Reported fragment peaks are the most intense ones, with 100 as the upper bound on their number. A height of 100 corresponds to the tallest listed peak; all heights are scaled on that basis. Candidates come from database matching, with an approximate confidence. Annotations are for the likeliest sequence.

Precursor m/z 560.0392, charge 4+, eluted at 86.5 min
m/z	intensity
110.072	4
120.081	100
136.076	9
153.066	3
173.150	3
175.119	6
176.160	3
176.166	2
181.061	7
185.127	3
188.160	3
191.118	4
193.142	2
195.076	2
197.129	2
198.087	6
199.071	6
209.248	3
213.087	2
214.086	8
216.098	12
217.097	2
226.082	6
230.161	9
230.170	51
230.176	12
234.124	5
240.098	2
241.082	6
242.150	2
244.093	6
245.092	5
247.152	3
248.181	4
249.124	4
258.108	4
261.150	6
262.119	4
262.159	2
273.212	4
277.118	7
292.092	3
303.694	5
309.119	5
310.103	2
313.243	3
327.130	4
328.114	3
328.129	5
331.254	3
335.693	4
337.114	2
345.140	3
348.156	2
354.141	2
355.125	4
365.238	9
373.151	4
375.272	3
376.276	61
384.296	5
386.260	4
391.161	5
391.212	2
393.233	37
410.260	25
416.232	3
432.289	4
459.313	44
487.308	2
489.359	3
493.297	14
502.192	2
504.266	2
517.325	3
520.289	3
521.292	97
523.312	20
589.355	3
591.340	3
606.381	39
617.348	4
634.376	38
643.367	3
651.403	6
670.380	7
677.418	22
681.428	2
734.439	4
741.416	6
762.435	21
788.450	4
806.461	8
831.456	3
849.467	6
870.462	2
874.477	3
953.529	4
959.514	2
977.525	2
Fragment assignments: 120.081 = imm. F, 136.076 = imm. Y, 198.087 = int. QS-H2O, 216.098 = int. QS, 226.082 = int. EN-H2O, 230.161 = y2-CH4SO++, 230.170 = whole tag, 234.124 = int. NF-CO, 240.098 = int. QE-H2O, 242.150 = int. QL, 244.093 = int. EN, 249.124 = int. FE-CO, 258.108 = int. QE, 262.119 = int. NF, 262.159 = y2++, 277.118 = int. FE, 303.694 = y3-CH4SO++, 327.130 = int. SQE-H2O, 335.693 = y3++, 345.140 = int. SQE, 348.156 = int. FEA, 365.238 = a1+, 373.151 = int. ENF-H2O, 376.276 = y1+, 391.161 = int. ENF, 393.233 = b1+, 459.313 = y2-CH4SO+, 493.297 = a2+, 504.266 = b2-NH3+, 521.292 = b2+, 523.312 = y2+, 606.381 = a3+, 617.348 = b3-NH3+, 634.376 = b3+, 670.380 = y3+, 677.418 = y4-CH4SO+, 734.439 = a4+, 741.416 = y4+, 762.435 = b4+, 806.461 = y5-CH4SO+, 831.456 = b5-H2O+, 849.467 = b5+, 870.462 = y5+, 953.529 = y6-CH4SO+, 959.514 = b6-H2O+, 977.525 = b6+
Call: (tmt)-YQLQSQENFEAFM(ox)K(tmt)
Conf.: 0.99
Mods: a TMT 6/10/11-plex tag on the N-terminus, oxidation on M13 and a TMT 6/10/11-plex tag on K14
Chemical formula: C95[13C]8H155N21[15N]2O30S
Matched intensity: 76%
Bond coverage: 11 of 13
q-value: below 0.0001
Protein's organism: Homo sapiens
Observed mass: 2236.128 Da
Order not fixed by the main ion series: E7-F9

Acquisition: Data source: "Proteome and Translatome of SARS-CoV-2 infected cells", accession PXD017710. Sample source (organism): Homo sapiens. Digestion enzyme: trypsin. Acquisition: HCD on Q Exactive HF.